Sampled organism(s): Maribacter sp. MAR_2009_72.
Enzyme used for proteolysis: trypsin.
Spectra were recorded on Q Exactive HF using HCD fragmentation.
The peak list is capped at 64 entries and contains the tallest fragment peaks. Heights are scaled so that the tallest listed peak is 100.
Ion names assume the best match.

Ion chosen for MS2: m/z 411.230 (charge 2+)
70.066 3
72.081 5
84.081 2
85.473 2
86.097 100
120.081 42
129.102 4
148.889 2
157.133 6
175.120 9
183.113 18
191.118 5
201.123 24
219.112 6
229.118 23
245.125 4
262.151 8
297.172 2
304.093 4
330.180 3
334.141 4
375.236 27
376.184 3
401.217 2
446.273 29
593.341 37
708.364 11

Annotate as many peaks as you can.
* 86.097 = Imm-L/I
* 120.081 = Imm-F
* 175.120 = y1
* 191.118 = int. FA-CO
* 201.123 = a2
* 219.112 = int. FA
* 229.118 = b2
* 245.125 = y2-NH3
* 262.151 = y2
* 297.172 = y5++
* 334.141 = int. DFA
* 375.236 = y3
* 376.184 = b3
* 446.273 = y4
* 593.341 = y5
* 708.364 = y6

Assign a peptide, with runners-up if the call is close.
{"LDFALSR": "firm, 99%"}